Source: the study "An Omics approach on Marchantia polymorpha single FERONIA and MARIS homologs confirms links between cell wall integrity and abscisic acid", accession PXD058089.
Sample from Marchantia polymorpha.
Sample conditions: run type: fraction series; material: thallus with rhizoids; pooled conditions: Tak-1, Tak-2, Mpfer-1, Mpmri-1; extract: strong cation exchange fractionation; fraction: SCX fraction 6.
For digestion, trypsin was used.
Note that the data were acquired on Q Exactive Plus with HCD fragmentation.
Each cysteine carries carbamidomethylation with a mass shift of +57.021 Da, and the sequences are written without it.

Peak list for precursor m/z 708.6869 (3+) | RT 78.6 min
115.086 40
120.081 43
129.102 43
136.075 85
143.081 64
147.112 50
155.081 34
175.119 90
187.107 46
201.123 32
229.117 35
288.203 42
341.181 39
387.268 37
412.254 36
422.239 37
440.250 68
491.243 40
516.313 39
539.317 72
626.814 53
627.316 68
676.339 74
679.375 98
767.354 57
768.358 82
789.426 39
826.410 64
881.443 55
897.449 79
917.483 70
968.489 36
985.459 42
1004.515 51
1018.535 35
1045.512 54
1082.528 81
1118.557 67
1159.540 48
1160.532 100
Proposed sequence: VSGPVVVAEGM[Oxidation]GGAAM[Oxidation]YELVR [99%]
Chemical formula: C91H150N24O30S2
Precursor mass error: -0.1 ppm
Intensity explained: 42%
What each peak is:
y1+ 175.12
y3+ 387.27
y4+ 516.31
y5+ 679.38
y6+ 826.41
y7+ 897.45
y8+ 968.49
y10+ 1082.53
b2+ 187.11
b4+ 341.18
b5+ 440.25
b6+ 539.32
y10-CH4SO+ 1018.54
b5-H2O+ 422.24
a5+ 412.25
immonium Y 136.08